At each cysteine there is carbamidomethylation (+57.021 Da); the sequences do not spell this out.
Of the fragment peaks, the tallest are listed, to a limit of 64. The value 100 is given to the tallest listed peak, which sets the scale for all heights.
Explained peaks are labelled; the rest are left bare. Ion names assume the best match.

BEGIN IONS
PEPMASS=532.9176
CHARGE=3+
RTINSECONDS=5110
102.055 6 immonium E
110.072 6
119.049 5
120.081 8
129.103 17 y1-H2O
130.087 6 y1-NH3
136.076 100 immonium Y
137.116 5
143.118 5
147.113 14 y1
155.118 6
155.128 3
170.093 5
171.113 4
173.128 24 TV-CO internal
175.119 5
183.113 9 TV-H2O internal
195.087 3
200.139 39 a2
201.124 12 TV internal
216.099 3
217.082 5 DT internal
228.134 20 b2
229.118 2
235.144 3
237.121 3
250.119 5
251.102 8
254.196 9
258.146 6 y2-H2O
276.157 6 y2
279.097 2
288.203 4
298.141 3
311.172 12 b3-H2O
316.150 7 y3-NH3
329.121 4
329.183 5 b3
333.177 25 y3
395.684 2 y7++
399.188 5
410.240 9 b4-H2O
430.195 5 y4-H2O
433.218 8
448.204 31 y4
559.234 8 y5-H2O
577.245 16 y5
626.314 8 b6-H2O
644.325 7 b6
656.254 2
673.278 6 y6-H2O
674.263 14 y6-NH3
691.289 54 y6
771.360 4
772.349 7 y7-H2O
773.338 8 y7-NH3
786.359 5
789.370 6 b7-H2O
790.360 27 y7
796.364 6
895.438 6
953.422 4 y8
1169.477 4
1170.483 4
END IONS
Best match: NLTVDTYVNEN[Deamidated]GEK (99%)
Chemical formula: C67H105N17O28
Precursor mass error: -0.3 ppm
Intensity explained: 78%
Protein match: Protein-glutamine gamma-glutamyltransferase 4 (TGM4, P49221)
Protein's organism: Homo sapiens

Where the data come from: Material from Homo sapiens was analysed. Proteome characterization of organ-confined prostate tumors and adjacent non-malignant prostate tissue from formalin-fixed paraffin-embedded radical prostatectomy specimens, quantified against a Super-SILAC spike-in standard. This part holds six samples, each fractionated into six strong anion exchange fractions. Recorded for this sample: material: prostate tissue, FFPE radical prostatectomy; method: Super-SILAC spike-in standard, Q Exactive; extract: whole cell protein extract, FASP digest, SAX fractionation. Protein cleavage by trypsin. The technique used to fragment the peptides was HCD.